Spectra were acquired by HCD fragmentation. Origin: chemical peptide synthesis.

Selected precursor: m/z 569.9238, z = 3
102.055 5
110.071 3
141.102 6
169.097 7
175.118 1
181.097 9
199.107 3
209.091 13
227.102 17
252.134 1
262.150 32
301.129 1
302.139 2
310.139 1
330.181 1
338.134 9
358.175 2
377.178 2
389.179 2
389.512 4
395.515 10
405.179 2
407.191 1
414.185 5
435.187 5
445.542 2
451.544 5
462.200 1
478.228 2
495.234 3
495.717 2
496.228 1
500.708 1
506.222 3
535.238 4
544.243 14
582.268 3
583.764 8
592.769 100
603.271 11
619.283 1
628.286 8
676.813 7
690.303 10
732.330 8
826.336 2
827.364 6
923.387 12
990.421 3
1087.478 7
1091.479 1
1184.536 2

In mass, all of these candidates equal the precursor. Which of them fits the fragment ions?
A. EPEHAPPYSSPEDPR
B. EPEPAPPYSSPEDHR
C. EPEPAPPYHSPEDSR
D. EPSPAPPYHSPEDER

C - EPEPAPPYHSPEDSR. b and y ions matched to peaks: 3 for A, 12 for B, 18 for C and 4 for D.

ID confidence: 99%
Peak labels: 102.055 a1; 110.071 imm H; 141.102 PA-CO internal; 169.097 PA internal; 175.118 y1; 199.107 a2; 209.091 b2-H2O; 227.102 b2; 262.150 y2; 301.129 YH internal; 302.139 y5 2+; 338.134 b3-H2O; 358.175 PPY internal; 377.178 y3; 405.179 y7-H2O 2+; 414.185 y7 2+; 435.187 b4-H2O; 451.544 y12 3+; 495.234 PPYH internal; 495.717 y8 2+; 506.222 y4; 535.238 y9-H2O 2+; 544.243 y9 2+; 582.268 PPYHS internal; 583.764 y10-H2O 2+; 592.769 y10 2+; 603.271 y5; 619.283 y11-H2O 2+; 628.286 y11 2+; 676.813 y12 2+; 690.303 y6; 732.330 y13-H2O 2+; 827.364 y7; 990.421 y8; 1087.478 y9; 1184.536 y10